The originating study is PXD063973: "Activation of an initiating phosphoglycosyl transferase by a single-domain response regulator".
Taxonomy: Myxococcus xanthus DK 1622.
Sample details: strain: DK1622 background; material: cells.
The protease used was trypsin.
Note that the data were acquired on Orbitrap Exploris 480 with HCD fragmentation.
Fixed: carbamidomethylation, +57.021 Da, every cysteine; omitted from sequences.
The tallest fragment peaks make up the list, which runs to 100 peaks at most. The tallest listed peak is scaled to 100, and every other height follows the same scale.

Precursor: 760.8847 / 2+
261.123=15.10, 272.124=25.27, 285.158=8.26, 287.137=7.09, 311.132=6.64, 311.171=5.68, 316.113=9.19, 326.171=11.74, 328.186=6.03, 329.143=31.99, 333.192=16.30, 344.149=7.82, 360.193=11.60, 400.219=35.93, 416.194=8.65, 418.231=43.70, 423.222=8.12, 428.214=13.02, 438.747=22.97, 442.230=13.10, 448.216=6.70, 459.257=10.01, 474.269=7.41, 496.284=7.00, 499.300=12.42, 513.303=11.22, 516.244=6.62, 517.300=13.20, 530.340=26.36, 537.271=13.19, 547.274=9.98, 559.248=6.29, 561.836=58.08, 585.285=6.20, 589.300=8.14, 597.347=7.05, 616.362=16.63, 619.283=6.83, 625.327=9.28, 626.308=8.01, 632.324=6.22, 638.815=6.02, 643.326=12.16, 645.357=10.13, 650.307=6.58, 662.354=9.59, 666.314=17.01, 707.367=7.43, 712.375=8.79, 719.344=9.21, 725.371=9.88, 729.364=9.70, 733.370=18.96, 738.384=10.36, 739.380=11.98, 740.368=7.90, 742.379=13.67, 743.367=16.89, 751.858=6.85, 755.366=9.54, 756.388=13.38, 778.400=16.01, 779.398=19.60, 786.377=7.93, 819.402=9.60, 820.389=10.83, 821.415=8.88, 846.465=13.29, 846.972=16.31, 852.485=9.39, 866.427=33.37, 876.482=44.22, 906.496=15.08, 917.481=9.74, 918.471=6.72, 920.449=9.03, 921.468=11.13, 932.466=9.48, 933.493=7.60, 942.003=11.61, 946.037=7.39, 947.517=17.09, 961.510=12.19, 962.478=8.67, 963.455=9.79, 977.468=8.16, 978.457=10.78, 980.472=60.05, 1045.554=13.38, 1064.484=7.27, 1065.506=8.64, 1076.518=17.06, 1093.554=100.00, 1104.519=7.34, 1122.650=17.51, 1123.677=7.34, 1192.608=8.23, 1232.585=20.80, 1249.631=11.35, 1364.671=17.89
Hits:
  GVDGVLNSLENFEK [almost certain, 99%]
PTMs: none | Molecular formula: C66H105N17O24 | Precursor error: +2.0 ppm | From protein: DNA 3'-5' helicase (MXAN_1992, Q1DAU6) | Protein positions: 509-522 | Taxon: Myxococcus xanthus | Observed mass: 1519.755 Da
Peak annotations: 423.222 y3, 537.271 y4, 666.314 y5, 779.398 y6, 866.427 y7, 980.472 y8, 1093.554 y9, 547.274 y9^2+, 1192.608 y10, 1249.631 y11, 625.327 y11^2+, 1364.671 y12, 272.124 b3, 329.143 b4, 428.214 b5, 742.379 b8, 963.455 y8-17, 1076.518 y9-17, 311.132 b4-18, 400.219 a5